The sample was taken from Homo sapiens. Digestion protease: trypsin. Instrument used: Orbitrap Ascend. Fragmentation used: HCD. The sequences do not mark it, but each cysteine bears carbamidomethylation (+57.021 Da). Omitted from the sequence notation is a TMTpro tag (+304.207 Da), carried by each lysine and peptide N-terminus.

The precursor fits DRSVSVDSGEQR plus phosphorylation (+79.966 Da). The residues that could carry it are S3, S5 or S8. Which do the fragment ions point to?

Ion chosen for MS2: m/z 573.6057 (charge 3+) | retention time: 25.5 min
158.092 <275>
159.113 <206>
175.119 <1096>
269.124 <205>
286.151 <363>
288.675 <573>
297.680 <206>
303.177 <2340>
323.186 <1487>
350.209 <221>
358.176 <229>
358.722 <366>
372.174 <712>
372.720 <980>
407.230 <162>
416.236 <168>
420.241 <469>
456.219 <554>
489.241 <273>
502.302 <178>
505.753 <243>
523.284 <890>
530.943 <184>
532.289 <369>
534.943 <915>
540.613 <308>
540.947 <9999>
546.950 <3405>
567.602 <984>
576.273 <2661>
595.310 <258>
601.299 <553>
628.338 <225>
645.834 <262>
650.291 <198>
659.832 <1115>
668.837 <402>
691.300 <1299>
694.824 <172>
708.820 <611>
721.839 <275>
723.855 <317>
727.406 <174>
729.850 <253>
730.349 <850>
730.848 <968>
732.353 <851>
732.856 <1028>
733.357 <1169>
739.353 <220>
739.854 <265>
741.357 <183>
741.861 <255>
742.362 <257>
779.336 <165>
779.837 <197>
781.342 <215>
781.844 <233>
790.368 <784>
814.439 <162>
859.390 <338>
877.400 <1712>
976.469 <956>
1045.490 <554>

It is on S3, making the peptide DRS[+79.9663]VSVDSGEQR. Agreement with b3++ at 372.174, y8 at 877.400 and y9 at 976.469 is found for S3 but not for S5. The observation of y5 at 576.273, y6 at 691.300 and y8 at 877.400 is consistent with S3 and inconsistent with S8.

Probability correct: 0.99
Matched peaks: y1 = 175.119; y2 = 303.177; y4 = 489.241; y5 = 576.273; y6 = 691.300; y7 = 790.368; y8 = 877.400; y9 = 976.469; y11++ = 650.291; b1 = 420.241; b2++ = 288.675; b3++ = 372.174; b10++ = 708.820; y1-NH3 = 158.092; y2-NH3 = 286.151; y8-H2O = 859.390; y10-H3PO4 = 1045.490; y11-H3PO4++ = 601.299; b3-H3PO4++ = 323.186; b4-H3PO4++ = 372.720; b5-H3PO4++ = 416.236; b5-H2O++ = 456.219; b6-H2O++ = 505.753; b7-H3PO4++ = 523.284; b9-H3PO4++ = 595.310; b10-H3PO4++ = 659.832; b11-H3PO4++ = 723.855; p-H3PO4+++ = 540.947; p-H2O+++ = 567.602